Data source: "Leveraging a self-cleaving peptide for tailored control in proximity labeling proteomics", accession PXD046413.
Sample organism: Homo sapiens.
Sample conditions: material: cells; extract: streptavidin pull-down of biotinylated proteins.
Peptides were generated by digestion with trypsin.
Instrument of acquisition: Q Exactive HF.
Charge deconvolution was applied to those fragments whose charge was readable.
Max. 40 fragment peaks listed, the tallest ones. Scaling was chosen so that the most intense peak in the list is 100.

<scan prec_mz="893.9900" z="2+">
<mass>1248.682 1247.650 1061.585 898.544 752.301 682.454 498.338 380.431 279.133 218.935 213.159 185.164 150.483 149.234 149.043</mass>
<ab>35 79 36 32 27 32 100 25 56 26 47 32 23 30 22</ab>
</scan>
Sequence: VLAQQGEYSEAIPILR
Estimated confidence: 90%
Other candidates: none in contention
Precursor mass error: +1.6 ppm; Cleavages seen: 6 of 15; Residues the ladder does not order: V1-L2, A3-Q5, G6-E7, S9-E10, A11-I12, P13-R16
Fragment ions: y4 = 498.338, y11 = 1247.650, b2 = 213.159, y9 = 1061.585, y8 = 898.544, y6 = 682.454, a2 = 185.164